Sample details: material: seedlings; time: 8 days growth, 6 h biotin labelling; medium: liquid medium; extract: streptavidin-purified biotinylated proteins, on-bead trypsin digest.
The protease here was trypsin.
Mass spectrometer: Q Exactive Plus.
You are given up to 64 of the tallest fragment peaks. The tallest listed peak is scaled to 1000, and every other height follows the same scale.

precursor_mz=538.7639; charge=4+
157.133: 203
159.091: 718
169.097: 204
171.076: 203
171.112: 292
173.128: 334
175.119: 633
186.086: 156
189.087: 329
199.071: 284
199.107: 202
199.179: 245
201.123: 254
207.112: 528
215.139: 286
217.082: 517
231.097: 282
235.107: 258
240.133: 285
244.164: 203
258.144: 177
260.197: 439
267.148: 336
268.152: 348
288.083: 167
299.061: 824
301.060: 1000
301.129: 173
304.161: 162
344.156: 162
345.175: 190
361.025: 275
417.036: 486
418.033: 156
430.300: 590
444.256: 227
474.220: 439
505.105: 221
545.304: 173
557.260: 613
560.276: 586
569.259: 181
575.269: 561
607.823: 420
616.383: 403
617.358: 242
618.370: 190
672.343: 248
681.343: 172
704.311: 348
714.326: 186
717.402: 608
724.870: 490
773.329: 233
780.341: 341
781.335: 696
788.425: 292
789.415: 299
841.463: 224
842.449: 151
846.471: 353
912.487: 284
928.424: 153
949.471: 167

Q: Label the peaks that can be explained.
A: y2 +LK 260.197, y4 +GL 430.300, y5 +W 616.383, y7 +ET 846.471, y11²⁺ 681.343, y12²⁺ +S 724.870, y14³⁺ +TE 560.276, b3 +KSE 345.175, b4 +E 474.220, b5 +T 575.269, b6 +E 704.311, y10-H2O²⁺ 607.823, y11-H2O²⁺ 672.343, b2-NH3 199.107, b5-H2O 557.260, b7-H2O 773.329, imm(W) 159.091

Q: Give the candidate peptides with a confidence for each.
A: KSEETESEEEKETWGLLK
Probability: 99%

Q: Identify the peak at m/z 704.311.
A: m/z 704.311: b6, the first 6 residues (KSEETE), charge 1+.

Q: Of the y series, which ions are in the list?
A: y2, y4, y5, y7, y11, y12 and y14.

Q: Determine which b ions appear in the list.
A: b3, b4, b5 and b6.